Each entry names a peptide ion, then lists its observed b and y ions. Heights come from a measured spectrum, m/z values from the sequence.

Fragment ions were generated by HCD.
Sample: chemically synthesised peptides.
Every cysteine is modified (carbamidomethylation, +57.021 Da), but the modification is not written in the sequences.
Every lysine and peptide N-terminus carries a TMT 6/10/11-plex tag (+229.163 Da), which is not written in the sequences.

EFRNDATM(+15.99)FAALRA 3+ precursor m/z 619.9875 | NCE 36
[246.156,2][y2] [324.695,1][y6^2] [331.695,2][b3^2] [359.240,4][y3] [388.716,5][b4^2]
[430.277,12][y4] [446.230,100][b5^2] [448.737,1][y8^2] [481.748,15][b6^2] [501.314,19][y5]
[532.272,16][b7^2] [605.790,8][b8^2] [648.383,22][y6] [679.324,5][b9^2] [714.843,5][b10^2]
[750.361,4][b11^2] [776.425,1][b4] [795.418,3][y7] [891.452,5][b5] [896.466,3][y8]
[962.489,3][b6] [967.503,3][y9] [1063.537,2][b7]

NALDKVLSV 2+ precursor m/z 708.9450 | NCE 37
[205.118,5][y2] [344.213,42][b1] [415.250,35][b2] [500.813,64][b5^2] [501.823,5][y7^2]
[528.334,24][b3] [537.342,6][y8^2] [550.347,100][b6^2] [606.889,93][b7^2] [643.361,86][b4]
[650.405,41][b8^2] [774.529,45][y5] [889.556,13][y6] [1000.619,2][b5] [1002.640,11][y7]
[1073.677,10][y8]

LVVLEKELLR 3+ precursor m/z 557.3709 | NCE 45
[175.119,100][y1] [288.203,14][y2] [343.254,67][b1] [401.287,27][y3] [442.323,74][b2]
[444.297,9][y5^2] [508.819,3][y6^2] [530.330,9][y4] [541.391,63][b3] [565.361,5][y7^2]
[570.891,29][b6^2] [614.895,11][y8^2] [635.413,45][b7^2] [654.475,25][b4] [664.429,15][y9^2]
[691.955,6][b8^2] [748.497,6][b9^2] [783.518,22][b5] [887.588,7][y5] [1016.630,8][y6]
[1129.714,15][y7] [1228.783,13][y8] [1327.851,5][y9]

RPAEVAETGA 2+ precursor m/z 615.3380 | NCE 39
[147.076,30][y2] [248.124,19][y3] [386.271,21][b1] [391.740,27][b5^2] [427.258,51][b6^2]
[491.780,100][b7^2] [542.303,30][b8^2] [554.361,2][b3] [570.814,16][b9^2] [683.404,28][b4]
[782.472,14][b5] [853.509,18][b6] [982.552,28][b7] [1083.600,3][b8]